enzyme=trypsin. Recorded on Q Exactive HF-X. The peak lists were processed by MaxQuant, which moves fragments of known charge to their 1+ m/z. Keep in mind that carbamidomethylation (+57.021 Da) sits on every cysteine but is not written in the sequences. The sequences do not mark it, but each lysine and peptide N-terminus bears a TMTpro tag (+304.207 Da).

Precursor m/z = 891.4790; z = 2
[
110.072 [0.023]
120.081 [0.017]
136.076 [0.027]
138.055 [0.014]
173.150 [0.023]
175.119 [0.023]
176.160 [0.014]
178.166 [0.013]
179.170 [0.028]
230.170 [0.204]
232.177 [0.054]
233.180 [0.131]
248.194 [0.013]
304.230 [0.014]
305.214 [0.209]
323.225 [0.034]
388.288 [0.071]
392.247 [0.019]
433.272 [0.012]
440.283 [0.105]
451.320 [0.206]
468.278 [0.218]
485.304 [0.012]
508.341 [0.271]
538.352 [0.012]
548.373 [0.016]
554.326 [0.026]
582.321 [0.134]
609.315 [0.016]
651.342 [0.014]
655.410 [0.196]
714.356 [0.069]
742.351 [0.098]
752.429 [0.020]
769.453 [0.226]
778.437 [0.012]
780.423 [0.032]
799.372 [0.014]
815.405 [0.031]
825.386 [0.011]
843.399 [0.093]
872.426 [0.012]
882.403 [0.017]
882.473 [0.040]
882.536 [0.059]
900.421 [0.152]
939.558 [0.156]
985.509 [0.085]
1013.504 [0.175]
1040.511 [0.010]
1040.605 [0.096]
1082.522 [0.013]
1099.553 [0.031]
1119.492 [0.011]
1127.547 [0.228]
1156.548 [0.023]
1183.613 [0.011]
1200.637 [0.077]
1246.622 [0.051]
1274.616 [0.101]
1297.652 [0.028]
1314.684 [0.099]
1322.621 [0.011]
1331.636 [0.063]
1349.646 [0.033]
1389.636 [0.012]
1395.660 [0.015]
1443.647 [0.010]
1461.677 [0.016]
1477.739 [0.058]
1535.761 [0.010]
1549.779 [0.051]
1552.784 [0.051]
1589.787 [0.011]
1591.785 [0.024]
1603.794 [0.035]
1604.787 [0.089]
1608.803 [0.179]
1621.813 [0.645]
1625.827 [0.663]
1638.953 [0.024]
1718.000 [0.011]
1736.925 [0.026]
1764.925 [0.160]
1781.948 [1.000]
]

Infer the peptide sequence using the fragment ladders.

In neutral form, the 2+ precursor at m/z 891.4790 has a mass of 1780.943 Da.

y ladder (C-terminus first), start = water + proton (19.018):
y1 451.320: +432.302 = K(+304.21)
y2 508.341: +57.021 = G
y3 655.410: +147.069 = F
y4 769.453: +114.043 = N
y5 882.536: +113.083 = L/I
y6 939.558: +57.022 = G
y7 1040.605: +101.047 = T
y8 1200.637: +160.032 = C(+57.02)
y9 1314.684: +114.047 = N
What remains between the final y ion and the whole peptide (MH+)? 467.27 = Y with the terminal +304.21

Beginning at a proton (1.007), read the b ions from the N-terminus:
b1 468.278: +467.271 = Y with the terminal +304.21
b2 582.321: +114.043 = N
b3 742.351: +160.030 = C(+57.02)
b4 843.399: +101.048 = T
b5 900.421: +57.022 = G
b6 1013.504: +113.083 = L/I
b7 1127.547: +114.043 = N
b8 1274.616: +147.069 = F
b9 1331.636: +57.020 = G
Last b ion to whole peptide (MH+, less water): 432.30 = K(+304.21)

The matching peptide is YNCTGLNFGK; 1780.943 Da is its calculated mass. The ladders do not distinguish L from I.

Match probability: 99%
Peak annotations: immonium F 120.081, immonium Y 136.076, whole tag 305.214, a1 440.283, y1 451.320, b1 468.278, y2 508.341, a2 554.326, b2 582.321, y3 655.410, a3 714.356, b3 742.351, y4-NH3 752.429, y4 769.453, a4 815.405, b4-H2O 825.386, b4 843.399, a5 872.426, b5-H2O 882.403, precursor-H2O^2+ 882.473, y5 882.536, b5 900.421, y6 939.558, a6 985.509, b6 1013.504, y7 1040.605, a7 1099.553, b7 1127.547, y8-NH3 1183.613, y8 1200.637, a8 1246.622, b8 1274.616, y9-NH3 1297.652, y9 1314.684, b9 1331.636, precursor 1781.948